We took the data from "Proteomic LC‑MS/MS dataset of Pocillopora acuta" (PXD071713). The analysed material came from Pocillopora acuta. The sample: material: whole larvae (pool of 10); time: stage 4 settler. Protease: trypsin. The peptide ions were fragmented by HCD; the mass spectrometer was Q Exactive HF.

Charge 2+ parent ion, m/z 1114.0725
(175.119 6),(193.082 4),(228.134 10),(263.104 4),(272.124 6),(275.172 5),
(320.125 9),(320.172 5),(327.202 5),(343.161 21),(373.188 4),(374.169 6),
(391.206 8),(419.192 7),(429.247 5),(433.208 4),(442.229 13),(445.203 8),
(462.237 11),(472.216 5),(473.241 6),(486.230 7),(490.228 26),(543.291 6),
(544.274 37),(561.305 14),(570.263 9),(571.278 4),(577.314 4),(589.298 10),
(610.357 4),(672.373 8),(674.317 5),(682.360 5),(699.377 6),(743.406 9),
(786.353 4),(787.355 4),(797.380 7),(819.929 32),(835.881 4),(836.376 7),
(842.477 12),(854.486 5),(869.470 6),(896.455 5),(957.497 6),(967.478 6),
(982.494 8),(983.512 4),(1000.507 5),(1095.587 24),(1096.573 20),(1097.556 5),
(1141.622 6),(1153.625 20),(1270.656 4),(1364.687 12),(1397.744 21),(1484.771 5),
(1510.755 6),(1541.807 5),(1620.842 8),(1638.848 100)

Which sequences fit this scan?
FDGVAVPGSPFPVDVAKPGDAGK
Assignment confidence: very strong, 99%

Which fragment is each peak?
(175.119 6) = none,(193.082 4) = none,(228.134 10) = internal GVA,(263.104 4) = b2,(272.124 6) = internal DGV,(275.172 5) = y3,
(320.125 9) = b3,(320.172 5) = none,(327.202 5) = internal GVAV,(343.161 21) = internal DGVA,(373.188 4) = none,(374.169 6) = none,
(391.206 8) = none,(419.192 7) = b4,(429.247 5) = none,(433.208 4) = none,(442.229 13) = none,(445.203 8) = none,
(462.237 11) = a5,(472.216 5) = b5-18,(473.241 6) = none,(486.230 7) = none,(490.228 26) = b5,(543.291 6) = none,
(544.274 37) = y6,(561.305 14) = a6,(570.263 9) = none,(571.278 4) = none,(577.314 4) = y12(2+),(589.298 10) = b6,
(610.357 4) = internal PVDVAK,(672.373 8) = y7,(674.317 5) = none,(682.360 5) = none,(699.377 6) = y14(2+),(743.406 9) = y8,
(786.353 4) = none,(787.355 4) = none,(797.380 7) = none,(819.929 32) = y17(2+),(835.881 4) = none,(836.376 7) = none,
(842.477 12) = y9,(854.486 5) = none,(869.470 6) = y18(2+),(896.455 5) = none,(957.497 6) = y10,(967.478 6) = none,
(982.494 8) = none,(983.512 4) = none,(1000.507 5) = none,(1095.587 24) = none,(1096.573 20) = none,(1097.556 5) = none,
(1141.622 6) = none,(1153.625 20) = y12,(1270.656 4) = b13,(1364.687 12) = none,(1397.744 21) = y14,(1484.771 5) = none,
(1510.755 6) = none,(1541.807 5) = y16,(1620.842 8) = y17-18,(1638.848 100) = y17

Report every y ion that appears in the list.
y3, y6, y7, y8, y9, y10, y12, y14, y16, y17 and y18.

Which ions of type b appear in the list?
b2, b3, b4, b5, b6 and b13.

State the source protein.
Calponin-homology (CH) domain-containing protein (pdam_00020414, A0A3M6UWJ8, Pocillopora damicornis), residues 1191 to 1213; it is shared, with other genes numbering 1.

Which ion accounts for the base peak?
m/z 1638.848 is y17: the last 17 residues (PGSPFPVDVAKPGDAGK), charge 1+.